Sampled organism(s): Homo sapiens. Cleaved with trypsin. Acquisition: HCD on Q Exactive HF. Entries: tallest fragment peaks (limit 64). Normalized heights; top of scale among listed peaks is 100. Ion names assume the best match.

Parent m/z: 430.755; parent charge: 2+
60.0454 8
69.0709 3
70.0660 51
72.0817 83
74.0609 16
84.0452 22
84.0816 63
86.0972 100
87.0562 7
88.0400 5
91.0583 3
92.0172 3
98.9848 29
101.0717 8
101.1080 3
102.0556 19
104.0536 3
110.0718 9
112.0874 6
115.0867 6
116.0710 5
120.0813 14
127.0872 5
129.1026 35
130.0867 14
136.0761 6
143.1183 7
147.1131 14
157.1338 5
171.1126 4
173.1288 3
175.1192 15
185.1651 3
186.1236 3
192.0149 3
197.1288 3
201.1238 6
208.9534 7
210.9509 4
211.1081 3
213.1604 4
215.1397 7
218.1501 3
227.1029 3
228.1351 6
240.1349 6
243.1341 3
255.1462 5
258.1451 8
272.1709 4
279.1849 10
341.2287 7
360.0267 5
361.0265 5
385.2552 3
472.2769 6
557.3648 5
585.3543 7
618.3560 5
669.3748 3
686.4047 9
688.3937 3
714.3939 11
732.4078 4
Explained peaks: {"147.1131": "y1", "341.2287": "b3", "472.2769": "b4", "585.3543": "b5", "714.3939": "b6", "129.1026": "y1-H2O", "130.0867": "y1-NH3", "258.1451": "y2-H2O", "157.1338": "a2", "686.4047": "a6", "84.0452": "imm(E-H2O)", "84.0816": "imm(K-NH3)", "86.0972": "imm(L/I)", "101.1080": "imm(K)", "102.0556": "imm(E)", "104.0536": "imm(M)", "112.0874": "imm(R-NH3)"}
Putative IDs:
1) ALRMLEK	moderate